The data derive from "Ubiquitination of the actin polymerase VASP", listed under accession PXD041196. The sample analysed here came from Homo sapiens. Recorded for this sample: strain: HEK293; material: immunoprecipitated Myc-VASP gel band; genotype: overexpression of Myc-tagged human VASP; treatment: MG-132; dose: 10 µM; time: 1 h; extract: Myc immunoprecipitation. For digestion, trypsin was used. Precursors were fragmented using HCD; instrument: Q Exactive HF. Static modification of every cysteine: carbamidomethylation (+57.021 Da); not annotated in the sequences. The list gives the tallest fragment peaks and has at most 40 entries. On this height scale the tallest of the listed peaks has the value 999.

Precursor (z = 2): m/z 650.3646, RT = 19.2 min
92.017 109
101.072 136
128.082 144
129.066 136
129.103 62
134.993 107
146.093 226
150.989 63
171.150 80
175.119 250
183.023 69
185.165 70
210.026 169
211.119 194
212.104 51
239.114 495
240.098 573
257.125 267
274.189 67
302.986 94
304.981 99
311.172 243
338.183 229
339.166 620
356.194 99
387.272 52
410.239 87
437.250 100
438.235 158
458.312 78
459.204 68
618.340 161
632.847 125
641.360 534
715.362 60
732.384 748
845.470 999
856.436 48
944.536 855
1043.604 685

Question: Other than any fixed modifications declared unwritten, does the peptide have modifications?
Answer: Nope.

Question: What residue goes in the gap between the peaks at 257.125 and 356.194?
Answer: With a residue mass of 99.068, valine (V) matches the gap of 99.069.

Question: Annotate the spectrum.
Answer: a1 at 101.072, y1 at 175.119, b2-H2O at 239.114, b2-NH3 at 240.098, b2 at 257.125, y2 at 274.189, b3-H2O at 338.183, b3-NH3 at 339.166, b3 at 356.194, y3 at 387.272, b4-H2O at 437.250, b4-NH3 at 438.235, y4 at 458.312, internal-INCA at 459.204, y5 at 618.340, p-H2O^2 at 641.360, y6-NH3 at 715.362, y6 at 732.384, y7 at 845.470, y8 at 944.536, y9 at 1043.604

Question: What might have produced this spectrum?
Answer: QQVVINCAIVR
Confidence: high
Other possibilities: n/a

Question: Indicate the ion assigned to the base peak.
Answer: The peak at m/z 845.470 belongs to y7, i.e. the last 7 residues (INCAIVR), charge 1+.

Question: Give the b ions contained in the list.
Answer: b2 and b3.